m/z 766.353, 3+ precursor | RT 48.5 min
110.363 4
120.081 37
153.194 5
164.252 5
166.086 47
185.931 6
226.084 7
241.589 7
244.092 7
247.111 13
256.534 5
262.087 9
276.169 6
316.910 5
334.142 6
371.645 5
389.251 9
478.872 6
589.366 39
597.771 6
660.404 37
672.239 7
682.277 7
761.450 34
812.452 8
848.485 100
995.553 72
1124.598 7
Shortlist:
1) VM(ox)SFSNTEM(ox)NEFSTASLITR (0.99)
Formula: C96H153N25O36S2; Share of listed intensity explained: 76%; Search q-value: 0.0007; From protein: ABC-type transport system, multidrug-family ATP-binding/permease (CD630_22110, Q186A1); Protein positions: 264-283; Observed mass: 2296.037 Da; Order taken from the database: V1-M2, F4-N10, S16-L17, T19-R20
Labelled peaks:
110.363 4 n/a
120.081 37 imm F
153.194 5 n/a
164.252 5 n/a
166.086 47 n/a
185.931 6 n/a
226.084 7 NE-H2O internal
241.589 7 n/a
244.092 7 NE internal
247.111 13 b2
256.534 5 n/a
262.087 9 M(ox)N internal
276.169 6 y2
316.910 5 n/a
334.142 6 b3
371.645 5 n/a
389.251 9 y3
478.872 6 n/a
589.366 39 y5
597.771 6 n/a
660.404 37 y6
672.239 7 n/a
682.277 7 n/a
761.450 34 y7
812.452 8 n/a
848.485 100 y8
995.553 72 y9
1124.598 7 y10

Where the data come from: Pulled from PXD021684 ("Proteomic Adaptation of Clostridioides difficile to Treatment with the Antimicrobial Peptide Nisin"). Taxon: Clostridioides difficile 630. Experimental condition: strain: 630Δerm; genotype: wild type; material: cells; medium: brain heart infusion; treatment: none (control, before nisin); time: 0 min; extract: membrane fraction; method: Q Exactive, top10 DDA. Cleavage enzyme: trypsin. Fragmentation mode: HCD.